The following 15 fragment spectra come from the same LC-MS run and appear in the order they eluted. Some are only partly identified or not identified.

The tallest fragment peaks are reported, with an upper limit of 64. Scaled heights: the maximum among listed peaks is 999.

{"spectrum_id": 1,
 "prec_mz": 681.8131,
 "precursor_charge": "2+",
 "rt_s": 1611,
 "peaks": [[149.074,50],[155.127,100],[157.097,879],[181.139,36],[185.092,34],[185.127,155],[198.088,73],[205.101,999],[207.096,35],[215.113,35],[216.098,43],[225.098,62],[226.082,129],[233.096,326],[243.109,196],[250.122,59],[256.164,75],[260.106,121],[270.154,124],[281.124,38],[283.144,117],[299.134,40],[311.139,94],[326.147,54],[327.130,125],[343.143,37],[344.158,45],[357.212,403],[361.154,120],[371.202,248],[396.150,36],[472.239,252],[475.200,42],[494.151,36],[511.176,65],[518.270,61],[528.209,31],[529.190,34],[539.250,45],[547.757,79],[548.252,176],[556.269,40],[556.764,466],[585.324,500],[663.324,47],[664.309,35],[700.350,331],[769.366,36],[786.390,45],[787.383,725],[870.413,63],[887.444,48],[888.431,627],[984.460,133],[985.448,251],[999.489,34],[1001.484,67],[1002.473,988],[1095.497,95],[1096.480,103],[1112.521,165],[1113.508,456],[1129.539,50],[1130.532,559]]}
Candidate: TMQNTSDLDTAR[+10.0083] - almost certain, 99%
Intensity explained: 72%
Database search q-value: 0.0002
Order not fixed by the main ion series: T1-M2
Identified fragments: y1+ (185.127) | internal NT-H2O (198.088) | a2+ (205.101) | internal QN-CO (215.113) | internal NT (216.098) | b2+ (233.096) | internal QN (243.109) | y2+ (256.164) | internal MQ (260.106) | internal QNT-H2O (326.147) | b3-H2O+ (343.143) | internal QNT (344.158) | y3+ (357.212) | b3+ (361.154) | y4+ (472.239) | b4+ (475.200) | y10-H2O++ (556.764) | y5+ (585.324) | y6+ (700.350) | y7-H2O+ (769.366) | y7+ (787.383) | y8-H2O+ (870.413) | y8+ (888.431) | y9-H2O+ (984.460) | y9-NH3+ (985.448) | y9+ (1002.473) | y10-H2O+ (1112.521) | y10-NH3+ (1113.508) | y10+ (1130.532)

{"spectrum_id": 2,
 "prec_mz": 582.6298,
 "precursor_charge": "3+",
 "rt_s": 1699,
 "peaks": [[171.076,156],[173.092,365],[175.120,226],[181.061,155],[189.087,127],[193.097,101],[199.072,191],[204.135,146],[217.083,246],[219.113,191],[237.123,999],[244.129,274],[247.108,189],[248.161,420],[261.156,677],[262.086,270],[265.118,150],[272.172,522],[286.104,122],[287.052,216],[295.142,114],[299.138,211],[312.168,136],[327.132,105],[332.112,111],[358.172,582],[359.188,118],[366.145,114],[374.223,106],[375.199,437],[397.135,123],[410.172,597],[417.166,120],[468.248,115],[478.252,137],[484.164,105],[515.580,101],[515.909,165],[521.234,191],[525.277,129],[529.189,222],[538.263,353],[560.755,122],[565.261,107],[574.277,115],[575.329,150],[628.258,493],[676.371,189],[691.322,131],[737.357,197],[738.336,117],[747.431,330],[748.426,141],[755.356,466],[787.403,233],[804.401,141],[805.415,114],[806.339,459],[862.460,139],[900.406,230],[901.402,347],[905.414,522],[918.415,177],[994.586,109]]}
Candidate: TATDEAYK[+4.0251]DPSNLQGK[+4.0251] - about even, 45%; something else - about even, 55%
Identified fragments: b2+ (173.092) | y7++ (374.223) | y7+ (747.431) | y14++ (787.403) | y8+ (862.460) | y9+ (994.586)

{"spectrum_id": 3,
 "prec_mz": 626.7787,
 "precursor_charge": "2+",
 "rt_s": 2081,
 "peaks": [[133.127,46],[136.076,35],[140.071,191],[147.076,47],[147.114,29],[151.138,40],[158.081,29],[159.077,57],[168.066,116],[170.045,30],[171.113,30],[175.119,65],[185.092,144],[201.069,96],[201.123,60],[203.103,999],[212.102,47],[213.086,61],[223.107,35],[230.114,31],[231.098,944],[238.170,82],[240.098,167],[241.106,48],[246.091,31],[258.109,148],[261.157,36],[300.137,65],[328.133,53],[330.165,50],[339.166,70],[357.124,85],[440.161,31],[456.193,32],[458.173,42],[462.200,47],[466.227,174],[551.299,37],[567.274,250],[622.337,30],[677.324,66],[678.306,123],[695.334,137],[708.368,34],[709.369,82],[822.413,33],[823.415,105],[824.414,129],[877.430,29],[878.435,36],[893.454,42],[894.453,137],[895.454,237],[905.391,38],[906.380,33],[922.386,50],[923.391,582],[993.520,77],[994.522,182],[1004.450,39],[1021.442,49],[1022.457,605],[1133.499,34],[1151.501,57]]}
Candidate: TEVC[+125.0477]QTC[+125.0477]SK[+4.0251] - highly likely, 90%
Identified fragments: y1-H2O+ (133.127) | y1+ (151.138) | a2+ (203.103) | internal QT-H2O (212.102) | b2-H2O+ (213.086) | internal QT (230.114) | b2+ (231.098) | y2+ (238.170) | internal VC[+125.0477]-CO (300.137) | internal VC[+125.0477] (328.133) | b3+ (330.165) | y5-H2O++ (339.166) | internal C[+125.0477]Q (357.124) | internal C[+125.0477]QT-H2O (440.161) | internal VC[+125.0477]Q (456.193) | internal C[+125.0477]QT (458.173) | y6++ (462.200) | y3+ (466.227) | y4+ (567.274) | y5-H2O+ (677.324) | y5-NH3+ (678.306) | y5+ (695.334) | y6+ (923.391) | y7-H2O+ (1004.450) | y7+ (1022.457) | y8-H2O+ (1133.499) | y8+ (1151.501)

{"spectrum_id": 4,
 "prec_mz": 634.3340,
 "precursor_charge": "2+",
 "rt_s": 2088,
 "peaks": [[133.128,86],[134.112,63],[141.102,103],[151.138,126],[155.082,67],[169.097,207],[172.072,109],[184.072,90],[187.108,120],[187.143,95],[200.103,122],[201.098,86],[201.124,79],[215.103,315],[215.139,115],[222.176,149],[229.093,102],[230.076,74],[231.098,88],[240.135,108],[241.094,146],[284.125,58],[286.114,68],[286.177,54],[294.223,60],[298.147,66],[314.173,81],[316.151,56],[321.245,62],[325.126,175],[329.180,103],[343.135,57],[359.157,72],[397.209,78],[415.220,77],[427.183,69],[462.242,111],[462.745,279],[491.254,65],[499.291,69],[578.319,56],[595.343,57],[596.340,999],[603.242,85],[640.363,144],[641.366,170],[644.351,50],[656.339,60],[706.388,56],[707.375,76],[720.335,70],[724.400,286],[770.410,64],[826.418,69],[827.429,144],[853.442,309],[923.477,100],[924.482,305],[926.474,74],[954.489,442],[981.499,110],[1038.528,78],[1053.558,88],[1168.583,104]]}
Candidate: VDVTEQPGLSGR[+10.0083] - almost certain, 99%
Intensity explained: 45%
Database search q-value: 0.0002
Order not fixed by the main ion series: G8-L9, S10-R12
Identified fragments: internal PG (155.082) | a2+ (187.108) | internal VT (201.124) | b2+ (215.103) | internal TE (231.098) | a3+ (286.177) | b3+ (314.173) | internal DVT (316.151) | y3+ (329.180) | internal TEQ (359.157) | b4-H2O+ (397.209) | b4+ (415.220) | y5+ (499.291) | y6+ (596.340) | y7-H2O+ (706.388) | y7-NH3+ (707.375) | y7+ (724.400) | y8+ (853.442) | y9+ (954.489) | y10+ (1053.558) | y11+ (1168.583)

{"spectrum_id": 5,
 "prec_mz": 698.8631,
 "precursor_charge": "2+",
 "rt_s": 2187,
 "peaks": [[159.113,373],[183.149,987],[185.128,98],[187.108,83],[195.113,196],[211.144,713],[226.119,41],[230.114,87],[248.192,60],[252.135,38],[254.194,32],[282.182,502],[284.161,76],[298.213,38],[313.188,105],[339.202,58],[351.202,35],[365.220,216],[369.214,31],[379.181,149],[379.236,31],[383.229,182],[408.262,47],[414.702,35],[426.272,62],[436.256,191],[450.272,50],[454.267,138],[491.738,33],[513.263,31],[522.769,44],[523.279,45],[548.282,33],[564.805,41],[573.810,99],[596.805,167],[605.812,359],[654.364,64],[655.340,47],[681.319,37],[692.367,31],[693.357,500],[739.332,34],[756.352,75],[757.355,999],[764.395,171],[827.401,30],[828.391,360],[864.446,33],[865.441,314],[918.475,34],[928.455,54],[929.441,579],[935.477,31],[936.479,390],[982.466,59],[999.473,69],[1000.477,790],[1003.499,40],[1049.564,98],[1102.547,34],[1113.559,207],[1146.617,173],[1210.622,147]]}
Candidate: SVPLATAPM[+15.9949]AEQR[+10.0083] - almost certain, 99%
Intensity explained: 83%
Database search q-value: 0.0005
Order not fixed by the main ion series: P8-M9, A10-E11
Identified fragments: a2+ (159.113) | internal PL-CO (183.149) | y1+ (185.128) | b2+ (187.108) | internal PL (211.144) | internal PLA (282.182) | b3+ (284.161) | y2+ (313.188) | y6++ (379.181) | b4-H2O+ (379.236) | internal PLAT (383.229) | y7++ (414.702) | b5-H2O+ (450.272) | internal PLATA (454.267) | y9-H2O++ (491.738) | y4+ (513.263) | y10-H2O++ (548.282) | y11-CH4SO++ (573.810) | y11-H2O++ (596.805) | y11++ (605.812) | y12++ (655.340) | y6-CH4SO+ (693.357) | y6+ (757.355) | y7-CH4SO+ (764.395) | y7+ (828.391) | y8-CH4SO+ (865.441) | y8+ (929.441) | y9-CH4SO+ (936.479) | y9-H2O+ (982.466) | y9+ (1000.477) | y10-CH4SO+ (1049.564) | y10+ (1113.559) | y11-CH4SO+ (1146.617) | y11+ (1210.622)

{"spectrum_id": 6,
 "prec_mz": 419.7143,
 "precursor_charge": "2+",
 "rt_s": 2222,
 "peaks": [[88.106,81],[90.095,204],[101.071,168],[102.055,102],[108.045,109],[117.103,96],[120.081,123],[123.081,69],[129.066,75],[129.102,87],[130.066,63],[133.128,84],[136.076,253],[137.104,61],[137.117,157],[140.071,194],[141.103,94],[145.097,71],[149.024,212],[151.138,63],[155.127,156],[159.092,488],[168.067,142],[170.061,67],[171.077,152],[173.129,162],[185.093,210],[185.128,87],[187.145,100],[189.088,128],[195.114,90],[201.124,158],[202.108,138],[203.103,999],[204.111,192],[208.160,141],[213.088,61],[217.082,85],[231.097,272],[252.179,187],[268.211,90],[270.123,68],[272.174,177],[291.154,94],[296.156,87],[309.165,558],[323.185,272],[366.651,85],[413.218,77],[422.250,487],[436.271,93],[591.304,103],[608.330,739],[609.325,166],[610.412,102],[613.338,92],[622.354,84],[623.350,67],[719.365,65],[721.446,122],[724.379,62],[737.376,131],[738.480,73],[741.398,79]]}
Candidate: TDWLDGK[+4.0251] - highly likely, 90%
Intensity explained: 16%
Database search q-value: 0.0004
Order not fixed by the main ion series: none
Identified fragments: y1-H2O+ (133.128) | y1+ (151.138) | imm(W) (159.092) | a2+ (189.088) | y2+ (208.160) | b2+ (217.082) | y3+ (323.185) | y4+ (436.271) | y5+ (622.354) | y6-H2O+ (719.365) | y6+ (737.376)

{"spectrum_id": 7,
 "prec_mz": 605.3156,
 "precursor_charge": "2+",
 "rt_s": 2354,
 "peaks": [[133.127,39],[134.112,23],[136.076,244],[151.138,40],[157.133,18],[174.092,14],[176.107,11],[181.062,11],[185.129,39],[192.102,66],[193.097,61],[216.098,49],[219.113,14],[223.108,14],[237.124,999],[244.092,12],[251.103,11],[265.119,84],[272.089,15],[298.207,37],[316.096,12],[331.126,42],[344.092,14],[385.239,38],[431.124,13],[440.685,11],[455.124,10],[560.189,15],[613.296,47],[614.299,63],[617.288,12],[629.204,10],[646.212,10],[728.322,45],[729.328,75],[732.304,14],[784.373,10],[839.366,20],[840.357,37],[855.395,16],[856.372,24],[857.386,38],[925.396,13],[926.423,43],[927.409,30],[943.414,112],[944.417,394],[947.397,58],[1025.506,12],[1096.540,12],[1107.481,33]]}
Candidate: IAVAAQNC[+125.0477]YK[+4.0251] - highly likely, 90%
Identified fragments: y1-H2O+ (133.127) | y1-NH3+ (134.112) | imm(Y) (136.076) | y1+ (151.138) | a2+ (157.133) | b2+ (185.129) | y6+ (855.395) | y8+ (1025.506) | y9+ (1096.540)

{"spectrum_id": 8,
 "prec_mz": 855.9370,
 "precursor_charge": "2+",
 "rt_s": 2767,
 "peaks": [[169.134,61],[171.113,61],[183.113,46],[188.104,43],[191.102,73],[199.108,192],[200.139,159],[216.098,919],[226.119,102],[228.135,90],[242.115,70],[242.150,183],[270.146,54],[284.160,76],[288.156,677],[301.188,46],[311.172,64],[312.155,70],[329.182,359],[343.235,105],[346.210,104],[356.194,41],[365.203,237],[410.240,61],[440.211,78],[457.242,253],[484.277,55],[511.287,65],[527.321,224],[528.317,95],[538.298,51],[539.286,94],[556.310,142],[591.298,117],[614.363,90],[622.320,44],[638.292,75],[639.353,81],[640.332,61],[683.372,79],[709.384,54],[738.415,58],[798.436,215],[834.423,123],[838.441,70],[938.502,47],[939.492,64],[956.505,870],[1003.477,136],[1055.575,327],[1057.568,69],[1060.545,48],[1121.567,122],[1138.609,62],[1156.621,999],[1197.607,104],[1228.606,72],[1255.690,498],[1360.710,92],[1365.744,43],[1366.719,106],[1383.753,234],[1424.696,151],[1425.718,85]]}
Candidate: TNQGISELNASSVGMAK[+4.0251] - less likely, 35%; something else - more likely than not, 65%
Identified fragments: a2+ (188.104) | b2+ (216.098) | y4+ (410.240) | y7+ (683.372) | y12+ (1197.607)

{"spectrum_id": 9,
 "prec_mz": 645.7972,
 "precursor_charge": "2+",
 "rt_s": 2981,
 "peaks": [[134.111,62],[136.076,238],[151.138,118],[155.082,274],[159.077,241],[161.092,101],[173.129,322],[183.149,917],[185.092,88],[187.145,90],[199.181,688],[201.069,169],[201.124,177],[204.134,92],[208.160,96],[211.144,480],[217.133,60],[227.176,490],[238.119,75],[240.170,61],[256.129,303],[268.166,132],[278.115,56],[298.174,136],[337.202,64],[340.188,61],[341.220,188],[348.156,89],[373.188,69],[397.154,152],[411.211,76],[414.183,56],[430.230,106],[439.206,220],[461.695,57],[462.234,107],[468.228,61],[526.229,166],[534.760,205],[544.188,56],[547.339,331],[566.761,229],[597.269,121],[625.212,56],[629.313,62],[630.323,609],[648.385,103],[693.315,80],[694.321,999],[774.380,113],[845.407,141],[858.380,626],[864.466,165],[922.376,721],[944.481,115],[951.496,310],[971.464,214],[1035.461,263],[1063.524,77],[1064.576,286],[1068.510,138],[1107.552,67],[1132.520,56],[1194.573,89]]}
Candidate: TGPLC[+125.0477]PAC[+125.0477]M[+15.9949]K[+4.0251] - highly likely, 90%
Identified fragments: y1-NH3+ (134.111) | y1+ (151.138) | b2+ (159.077) | b3-H2O+ (238.119) | b3+ (256.129) | internal GPL (268.166) | y2+ (298.174) | internal C[+125.0477]PA (397.154) | y6++ (461.695) | y3-CH4SO+ (462.234) | y3+ (526.229) | y8-CH4SO++ (534.760) | internal PAC[+125.0477]M[+15.9949] (544.188) | y8++ (566.761) | b5+ (597.269) | internal C[+125.0477]PAC[+125.0477] (625.212) | y5-CH4SO+ (630.323) | b6+ (694.321) | y6-CH4SO+ (858.380) | y6+ (922.376) | y7-CH4SO+ (971.464) | y7+ (1035.461) | y8-CH4SO+ (1068.510) | y8+ (1132.520)

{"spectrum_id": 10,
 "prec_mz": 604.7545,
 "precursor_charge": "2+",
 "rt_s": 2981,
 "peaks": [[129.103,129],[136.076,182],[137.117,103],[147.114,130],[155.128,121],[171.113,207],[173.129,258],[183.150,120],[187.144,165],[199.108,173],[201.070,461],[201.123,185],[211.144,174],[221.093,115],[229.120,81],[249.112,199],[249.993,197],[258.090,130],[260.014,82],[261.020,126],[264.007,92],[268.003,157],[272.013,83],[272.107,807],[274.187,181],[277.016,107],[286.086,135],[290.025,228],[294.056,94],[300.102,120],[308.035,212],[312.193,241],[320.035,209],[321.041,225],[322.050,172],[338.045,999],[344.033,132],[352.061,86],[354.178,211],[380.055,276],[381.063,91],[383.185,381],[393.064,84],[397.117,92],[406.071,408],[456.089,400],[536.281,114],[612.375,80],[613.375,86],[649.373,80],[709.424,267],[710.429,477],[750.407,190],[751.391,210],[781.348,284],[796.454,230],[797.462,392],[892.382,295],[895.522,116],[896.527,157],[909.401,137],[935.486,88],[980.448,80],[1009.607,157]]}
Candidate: C[+125.0477]AQGC[+125.0477]IC[+125.0477]K[+8.0142] - more likely than not, 80%; something else - less likely, 20%
Identified fragments: y1-H2O+ (137.117) | y1+ (155.128) | a1+ (201.070) | a2+ (272.107) | b2+ (300.102) | y2+ (383.185) | y5+ (781.348) | y6-NH3+ (892.382) | y6+ (909.401) | y7+ (980.448)

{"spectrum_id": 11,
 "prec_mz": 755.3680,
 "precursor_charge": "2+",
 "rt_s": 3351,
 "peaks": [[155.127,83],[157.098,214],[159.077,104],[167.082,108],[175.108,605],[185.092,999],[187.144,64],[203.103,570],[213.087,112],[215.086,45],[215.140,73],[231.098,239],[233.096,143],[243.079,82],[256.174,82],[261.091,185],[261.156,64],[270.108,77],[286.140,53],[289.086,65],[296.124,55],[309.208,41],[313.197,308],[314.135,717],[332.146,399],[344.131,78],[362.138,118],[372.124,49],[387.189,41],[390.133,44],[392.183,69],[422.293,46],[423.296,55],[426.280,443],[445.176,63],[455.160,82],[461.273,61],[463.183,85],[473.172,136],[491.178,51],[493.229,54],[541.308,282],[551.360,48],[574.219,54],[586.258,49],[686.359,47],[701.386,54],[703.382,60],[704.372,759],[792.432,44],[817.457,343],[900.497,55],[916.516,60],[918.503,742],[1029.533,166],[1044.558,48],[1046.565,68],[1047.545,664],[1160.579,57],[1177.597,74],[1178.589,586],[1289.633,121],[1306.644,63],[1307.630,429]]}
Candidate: TTEMETIYDLGTK[+8.0142] - almost certain, 99%
Intensity explained: 85%
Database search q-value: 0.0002
Order not fixed by the main ion series: none
Identified fragments: y1+ (155.127) | internal GT (159.077) | a2+ (175.108) | b2-H2O+ (185.092) | internal TI-CO (187.144) | b2+ (203.103) | internal TE-H2O (213.087) | internal TI (215.140) | internal TE (231.098) | internal EM-CO (233.096) | internal EM-H2O (243.079) | y2+ (256.174) | internal EM (261.091) | internal DLG (286.140) | y3+ (313.197) | b3-H2O+ (314.135) | b3+ (332.146) | internal TEM (362.138) | internal EME-H2O (372.124) | internal DLGT (387.189) | internal EME (390.133) | internal IYD (392.183) | y4+ (426.280) | b4-H2O+ (445.176) | b4+ (463.183) | internal TEME (491.178) | internal TIYD (493.229) | y5+ (541.308) | b5-H2O+ (574.219) | y6-H2O+ (686.359) | y6+ (704.372) | y7+ (817.457) | y8-H2O+ (900.497) | y8+ (918.503) | y9-H2O+ (1029.533) | y9+ (1047.545) | y10-H2O+ (1160.579) | y10+ (1178.589) | y11+ (1307.630)

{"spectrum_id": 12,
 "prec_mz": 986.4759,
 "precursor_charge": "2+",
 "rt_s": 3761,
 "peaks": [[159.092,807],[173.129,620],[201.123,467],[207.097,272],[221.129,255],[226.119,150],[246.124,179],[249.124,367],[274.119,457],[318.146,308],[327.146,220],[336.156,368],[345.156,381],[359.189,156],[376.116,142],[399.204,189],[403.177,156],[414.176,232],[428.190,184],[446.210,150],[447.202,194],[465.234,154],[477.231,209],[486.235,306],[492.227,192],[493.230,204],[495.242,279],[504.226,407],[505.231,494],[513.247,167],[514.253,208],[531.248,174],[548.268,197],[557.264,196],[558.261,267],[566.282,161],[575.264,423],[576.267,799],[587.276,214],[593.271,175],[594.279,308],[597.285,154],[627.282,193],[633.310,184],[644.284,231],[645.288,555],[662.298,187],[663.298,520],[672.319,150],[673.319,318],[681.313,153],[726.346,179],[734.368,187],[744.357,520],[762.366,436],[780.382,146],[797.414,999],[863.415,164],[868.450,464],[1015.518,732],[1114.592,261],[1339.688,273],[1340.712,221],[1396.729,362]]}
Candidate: TVMDEGPQVFAPLSEESK[+8.0142] - highly likely, 90%
Intensity explained: 24%
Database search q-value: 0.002
Order not fixed by the main ion series: T1-V2, M3-E5, P7-Q8, P12-L13, S14-K18
Identified fragments: a2+ (173.129) | b2+ (201.123) | internal MDE (376.116) | y5+ (587.276) | y7-NH3+ (780.382) | y7+ (797.414) | y8+ (868.450) | y9+ (1015.518) | y10+ (1114.592) | y12+ (1339.688) | y13+ (1396.729)

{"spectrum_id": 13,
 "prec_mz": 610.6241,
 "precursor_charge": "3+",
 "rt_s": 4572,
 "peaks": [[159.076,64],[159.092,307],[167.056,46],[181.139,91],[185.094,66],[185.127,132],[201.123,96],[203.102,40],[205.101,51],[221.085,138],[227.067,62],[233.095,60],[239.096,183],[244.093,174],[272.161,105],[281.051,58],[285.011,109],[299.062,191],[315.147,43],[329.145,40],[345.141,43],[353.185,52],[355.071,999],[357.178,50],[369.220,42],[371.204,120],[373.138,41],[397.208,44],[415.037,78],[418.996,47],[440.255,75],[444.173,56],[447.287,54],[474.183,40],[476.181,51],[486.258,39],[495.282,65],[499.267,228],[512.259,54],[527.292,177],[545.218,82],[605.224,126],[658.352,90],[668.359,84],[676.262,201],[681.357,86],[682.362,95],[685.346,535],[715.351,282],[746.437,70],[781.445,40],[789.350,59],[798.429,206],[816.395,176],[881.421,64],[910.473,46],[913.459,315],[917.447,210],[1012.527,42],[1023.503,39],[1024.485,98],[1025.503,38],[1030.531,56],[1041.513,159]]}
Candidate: MTDQEAIQDLWQWR[+10.0083] - almost certain, 99%
Intensity explained: 40%
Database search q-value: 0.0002
Order not fixed by the main ion series: M1-T2, D3-Q4
Identified fragments: imm(W) (159.092) | y1+ (185.127) | a2+ (205.101) | b2+ (233.095) | internal QEA (329.145) | internal TDQ (345.141) | internal IQD (357.178) | y2+ (371.204) | internal DQE (373.138) | internal DQEA (444.173) | internal TDQE (474.183) | b4+ (476.181) | y3+ (499.267) | y7-H2O++ (512.259) | b5+ (605.224) | b6+ (676.262) | y4+ (685.346) | b7+ (789.350) | y5+ (798.429) | y6+ (913.459) | y7-H2O+ (1023.503) | y7-NH3+ (1024.485) | y7+ (1041.513)

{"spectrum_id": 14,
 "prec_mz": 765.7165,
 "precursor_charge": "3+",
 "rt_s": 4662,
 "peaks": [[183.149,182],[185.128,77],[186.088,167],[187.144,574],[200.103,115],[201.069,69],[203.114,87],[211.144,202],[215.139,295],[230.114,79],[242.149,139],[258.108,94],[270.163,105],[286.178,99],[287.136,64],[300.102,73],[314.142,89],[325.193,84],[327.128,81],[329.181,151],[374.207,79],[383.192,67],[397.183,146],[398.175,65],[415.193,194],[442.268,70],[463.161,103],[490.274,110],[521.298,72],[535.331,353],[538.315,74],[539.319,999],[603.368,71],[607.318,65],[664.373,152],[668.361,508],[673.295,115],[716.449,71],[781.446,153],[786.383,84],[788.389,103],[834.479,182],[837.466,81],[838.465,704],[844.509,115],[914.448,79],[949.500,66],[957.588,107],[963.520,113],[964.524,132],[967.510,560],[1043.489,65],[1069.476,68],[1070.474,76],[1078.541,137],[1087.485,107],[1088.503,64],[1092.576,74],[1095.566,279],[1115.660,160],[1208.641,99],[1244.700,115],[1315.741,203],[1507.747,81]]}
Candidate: GGAQTPLYC[+125.0477]ALQEGIEPLSGR[+10.0083] - highly likely, 90%
Identified fragments: internal PL-CO (183.149) | y1+ (185.128) | b3+ (186.088) | internal AQ (200.103) | internal PL (211.144) | internal QT (230.114) | y2+ (242.149) | internal QE (258.108) | y5++ (270.163) | internal C[+125.0477]A (300.102) | b4+ (314.142) | y3+ (329.181) | internal PLY (374.207) | b5-H2O+ (397.183) | b5+ (415.193) | y4+ (442.268) | y5+ (539.319) | b7-H2O+ (607.318) | y6+ (668.361) | y7+ (781.446) | internal PLYC[+125.0477]AL (786.383) | b8+ (788.389) | y8+ (838.465) | y9-H2O+ (949.500) | y9+ (967.510) | b10-H2O+ (1069.476) | b10-H2O+ M+1 (1070.474) | y10-NH3+ (1078.541) | b10+ (1087.485) | y10+ (1095.566) | y11+ (1208.641) | y13+ (1507.747)

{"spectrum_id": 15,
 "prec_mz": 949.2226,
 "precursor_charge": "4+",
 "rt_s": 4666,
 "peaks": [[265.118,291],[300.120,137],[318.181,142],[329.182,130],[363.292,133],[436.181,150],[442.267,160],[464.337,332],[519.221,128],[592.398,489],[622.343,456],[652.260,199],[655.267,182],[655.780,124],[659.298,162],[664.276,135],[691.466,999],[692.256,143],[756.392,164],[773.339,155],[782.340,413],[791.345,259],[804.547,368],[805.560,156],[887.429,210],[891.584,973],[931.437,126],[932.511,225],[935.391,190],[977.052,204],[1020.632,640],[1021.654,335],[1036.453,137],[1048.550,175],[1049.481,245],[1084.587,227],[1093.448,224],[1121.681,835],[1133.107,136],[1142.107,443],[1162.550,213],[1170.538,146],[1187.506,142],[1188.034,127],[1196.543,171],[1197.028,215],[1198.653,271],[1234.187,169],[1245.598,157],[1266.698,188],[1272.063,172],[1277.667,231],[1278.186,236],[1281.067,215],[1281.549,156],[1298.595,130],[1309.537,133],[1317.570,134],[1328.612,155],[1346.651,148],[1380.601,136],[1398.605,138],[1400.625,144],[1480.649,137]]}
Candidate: TYGNTDGPETGFSAIDTDER[+6.0201]NSGPALTESLVQTLVK[+4.0251] - almost certain, 99%
Intensity explained: 56%
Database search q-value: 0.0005
Order not fixed by the main ion series: T1-Y2, G3-N4, T5-D6, G7-E9, T10-G11, T17-L26, L34-K36
Identified fragments: b2+ (265.118) | internal VQT (329.182) | y3+ (363.292) | b4+ (436.181) | internal LVQT (442.267) | y4+ (464.337) | b5-H2O+ (519.221) | y5+ (592.398) | b6+ (652.260) | y6+ (691.466) | b7-NH3+ (692.256) | y7+ (804.547) | y8+ (891.584) | b9+ (935.391) | y9+ (1020.632) | y20++ (1084.587) | b11+ (1093.448) | y10+ (1121.681) | y21-H2O++ (1133.107) | y21++ (1142.107) | b23-H2O++ (1187.506) | y22++ (1198.653) | y23++ (1234.187) | b25-NH3++ (1272.063) | y24++ (1277.667) | b13-H2O+ (1309.537) | b26-NH3++ (1328.612) | b14+ (1398.605)

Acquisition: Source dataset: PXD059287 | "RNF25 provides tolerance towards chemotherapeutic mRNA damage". Biological source: Homo sapiens. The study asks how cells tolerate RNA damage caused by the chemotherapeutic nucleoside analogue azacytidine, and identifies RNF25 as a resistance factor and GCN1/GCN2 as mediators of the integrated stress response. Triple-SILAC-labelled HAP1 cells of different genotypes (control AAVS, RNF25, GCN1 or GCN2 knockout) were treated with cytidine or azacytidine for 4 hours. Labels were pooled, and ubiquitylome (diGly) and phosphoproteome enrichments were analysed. Digestion was done with trypsin. Spectra were acquired by HCD fragmentation; the instrument was Q Exactive Plus.